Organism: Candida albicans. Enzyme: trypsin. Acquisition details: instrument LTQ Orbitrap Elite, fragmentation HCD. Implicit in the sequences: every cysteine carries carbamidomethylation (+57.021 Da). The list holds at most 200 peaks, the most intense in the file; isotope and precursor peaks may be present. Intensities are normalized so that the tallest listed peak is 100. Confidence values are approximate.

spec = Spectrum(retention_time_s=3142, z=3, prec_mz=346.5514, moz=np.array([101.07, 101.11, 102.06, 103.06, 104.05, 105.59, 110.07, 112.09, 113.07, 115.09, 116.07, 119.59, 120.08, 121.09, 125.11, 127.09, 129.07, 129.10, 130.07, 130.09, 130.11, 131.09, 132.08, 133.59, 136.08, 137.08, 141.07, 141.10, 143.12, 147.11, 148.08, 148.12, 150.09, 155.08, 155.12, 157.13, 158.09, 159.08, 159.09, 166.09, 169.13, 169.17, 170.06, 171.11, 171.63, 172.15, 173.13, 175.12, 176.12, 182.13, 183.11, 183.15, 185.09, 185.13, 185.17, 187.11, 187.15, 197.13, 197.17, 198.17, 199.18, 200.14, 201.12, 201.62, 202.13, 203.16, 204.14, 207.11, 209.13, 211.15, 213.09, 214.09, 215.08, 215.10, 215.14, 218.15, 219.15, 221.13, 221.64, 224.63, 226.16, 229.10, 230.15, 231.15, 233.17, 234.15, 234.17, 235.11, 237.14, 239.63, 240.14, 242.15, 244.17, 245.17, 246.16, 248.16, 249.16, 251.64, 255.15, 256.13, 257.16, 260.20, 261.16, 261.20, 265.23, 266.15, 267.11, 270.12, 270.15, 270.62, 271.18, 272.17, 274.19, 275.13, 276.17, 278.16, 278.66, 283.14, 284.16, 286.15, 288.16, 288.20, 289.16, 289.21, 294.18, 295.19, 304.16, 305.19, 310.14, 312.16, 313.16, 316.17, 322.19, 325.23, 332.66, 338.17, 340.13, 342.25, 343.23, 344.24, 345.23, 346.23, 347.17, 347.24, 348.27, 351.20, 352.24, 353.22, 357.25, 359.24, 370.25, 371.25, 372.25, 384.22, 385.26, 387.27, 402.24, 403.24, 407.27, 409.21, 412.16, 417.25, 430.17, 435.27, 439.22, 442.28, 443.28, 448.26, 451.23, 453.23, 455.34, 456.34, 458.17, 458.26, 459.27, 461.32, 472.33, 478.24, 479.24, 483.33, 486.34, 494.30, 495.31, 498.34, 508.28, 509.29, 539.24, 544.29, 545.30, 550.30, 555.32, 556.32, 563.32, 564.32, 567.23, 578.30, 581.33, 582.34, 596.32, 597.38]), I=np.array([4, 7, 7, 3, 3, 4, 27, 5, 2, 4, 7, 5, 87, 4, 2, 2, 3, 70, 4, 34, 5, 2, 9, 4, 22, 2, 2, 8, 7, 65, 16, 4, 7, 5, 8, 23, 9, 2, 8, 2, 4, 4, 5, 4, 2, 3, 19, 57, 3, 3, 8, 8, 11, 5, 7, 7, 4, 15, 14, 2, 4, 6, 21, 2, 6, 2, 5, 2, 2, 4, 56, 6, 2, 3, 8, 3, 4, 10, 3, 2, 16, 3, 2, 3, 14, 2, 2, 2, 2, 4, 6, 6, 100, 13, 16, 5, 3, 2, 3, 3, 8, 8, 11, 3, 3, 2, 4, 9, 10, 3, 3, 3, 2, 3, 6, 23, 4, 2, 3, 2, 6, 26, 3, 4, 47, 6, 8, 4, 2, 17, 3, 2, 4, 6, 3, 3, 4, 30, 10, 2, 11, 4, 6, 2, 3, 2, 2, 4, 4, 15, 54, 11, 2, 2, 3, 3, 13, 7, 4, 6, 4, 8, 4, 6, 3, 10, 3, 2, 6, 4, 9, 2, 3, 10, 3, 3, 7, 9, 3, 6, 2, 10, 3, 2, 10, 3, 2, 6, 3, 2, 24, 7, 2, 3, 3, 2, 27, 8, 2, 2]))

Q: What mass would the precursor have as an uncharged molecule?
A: Applying (m/z − 1.00728) × 3 yields 1036.632 Da.

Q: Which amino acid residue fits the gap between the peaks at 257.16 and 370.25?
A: Delta = 113.09; match: leucine or isoleucine (L/I) (residue mass 113.08).

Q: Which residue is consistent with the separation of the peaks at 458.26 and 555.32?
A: Gap 97.06: proline (P), residue mass 97.05.

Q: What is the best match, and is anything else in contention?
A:
- KAGIIPDVPK - 99%

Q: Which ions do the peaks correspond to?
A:
a1 101.11
b3-H2O++ 120.08
y1-H2O 129.10
y1-NH3 130.09
y1-H2O isotope 130.11
y1-NH3 isotope 131.09
y1 147.11
y1 isotope 148.12
a2 172.15
b2-H2O 182.13
b2-NH3 183.11
b2 200.14
y2-H2O 226.16
b5-H2O++ 233.17
b3-NH3 240.14
int. AGI 242.15
y2 244.17
y2 isotope 245.17
b3 257.16
y5++ 278.16
y5++ isotope 278.66
int. PDV 312.16
int. PDV isotope 313.16
y3-H2O 325.23
a4 342.25
y3 343.23
b4-H2O 352.24
b4-NH3 353.22
b4 370.25
b4 isotope 371.25
b4 2nd isotope 372.25
int. PDVP 409.21
a5 455.34
a5 isotope 456.34
y4 458.26
y4 isotope 459.27
b5 483.33
y5 555.32
y5 isotope 556.32